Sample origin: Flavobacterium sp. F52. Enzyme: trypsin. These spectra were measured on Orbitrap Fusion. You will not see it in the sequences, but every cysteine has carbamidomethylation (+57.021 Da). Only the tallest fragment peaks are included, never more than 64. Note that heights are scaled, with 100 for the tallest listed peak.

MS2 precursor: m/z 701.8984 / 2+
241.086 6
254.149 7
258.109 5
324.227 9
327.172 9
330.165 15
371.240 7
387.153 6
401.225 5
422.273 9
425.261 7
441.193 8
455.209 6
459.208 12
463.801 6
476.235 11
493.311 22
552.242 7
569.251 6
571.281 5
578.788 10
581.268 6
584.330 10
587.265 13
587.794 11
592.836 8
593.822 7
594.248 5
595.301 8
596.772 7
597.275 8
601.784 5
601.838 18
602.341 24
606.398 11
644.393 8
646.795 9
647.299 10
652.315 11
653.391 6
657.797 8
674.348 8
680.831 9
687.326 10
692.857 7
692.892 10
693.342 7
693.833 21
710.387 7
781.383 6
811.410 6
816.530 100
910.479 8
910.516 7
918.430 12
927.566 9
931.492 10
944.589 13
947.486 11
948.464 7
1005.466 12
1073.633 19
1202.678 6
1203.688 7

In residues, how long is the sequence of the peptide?
12 residues long.

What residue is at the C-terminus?
That is lysine (K).

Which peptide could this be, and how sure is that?
SLEEQPIIAFKK
Conf.: firm, 99%

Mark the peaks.
- int(EQ), 258.109
- int(PII), 324.227
- b3, 330.165
- int(EEQ), 387.153
- y3, 422.273
- b4-18, 441.193
- b4, 459.208
- y4, 493.311
- b5-18, 569.251
- b5, 587.265
- y10-18^2, 592.836
- y10^2, 601.838
- y10^2 13C, 602.341
- y5, 606.398
- prec-18^2, 692.892
- y7, 816.530
- b8, 910.479
- y8-17, 927.566
- y8, 944.589
- y9, 1073.633
- y10, 1202.678
- y10 13C, 1203.688

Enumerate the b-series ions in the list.
b3, b4, b5 and b8.

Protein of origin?
3-oxoacyl-[acyl-carrier-protein] synthase 3 (fabH_1, A0A2N9P798, Flavobacterium columnare), residues 172 to 183 (other genes whose proteins hold it: 4).

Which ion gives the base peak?
Ion y7 is the peak at m/z 816.530: the last 7 residues (PIIAFKK), charge 1+.